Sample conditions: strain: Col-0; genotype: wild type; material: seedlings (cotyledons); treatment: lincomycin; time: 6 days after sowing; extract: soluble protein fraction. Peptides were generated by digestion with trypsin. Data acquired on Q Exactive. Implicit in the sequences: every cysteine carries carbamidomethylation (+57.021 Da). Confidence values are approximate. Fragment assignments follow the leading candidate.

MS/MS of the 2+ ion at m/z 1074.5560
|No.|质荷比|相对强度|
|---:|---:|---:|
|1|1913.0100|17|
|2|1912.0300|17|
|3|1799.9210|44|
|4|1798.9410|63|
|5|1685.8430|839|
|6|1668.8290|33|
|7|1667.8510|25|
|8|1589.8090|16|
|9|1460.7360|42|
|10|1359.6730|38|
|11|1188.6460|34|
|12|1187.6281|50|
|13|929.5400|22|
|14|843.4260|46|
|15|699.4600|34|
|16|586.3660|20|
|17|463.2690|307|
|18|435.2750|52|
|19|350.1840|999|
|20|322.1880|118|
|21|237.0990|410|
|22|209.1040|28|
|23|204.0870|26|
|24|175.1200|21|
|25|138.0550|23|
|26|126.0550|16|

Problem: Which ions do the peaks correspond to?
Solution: 175.1200 = y1 +R; 586.3660 = y6; 699.4600 = y7 +L; 929.5400 = y9 +TE; 1187.6281 = y11 +EE; 1359.6730 = y13 +GD; 1460.7360 = y14 +T; 1685.8430 = y16 +PQ; 843.4260 = y16++; 1798.9410 = y17 +I; 1912.0300 = y18 +L; 237.0990 = b2 +[Acetyl]-GH; 350.1840 = b3 +L; 463.2690 = b4 +I; 1667.8510 = y16-H2O; 1668.8290 = y16-NH3; 209.1040 = a2; 322.1880 = a3; 435.2750 = a4

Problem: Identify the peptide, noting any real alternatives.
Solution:
1. [Acetyl]-GHLIPQTGDEETELGLAAVR | 99%

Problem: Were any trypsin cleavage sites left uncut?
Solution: None present.

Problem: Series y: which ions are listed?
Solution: y1, y6, y7, y9, y11, y13, y14, y16, y17 and y18.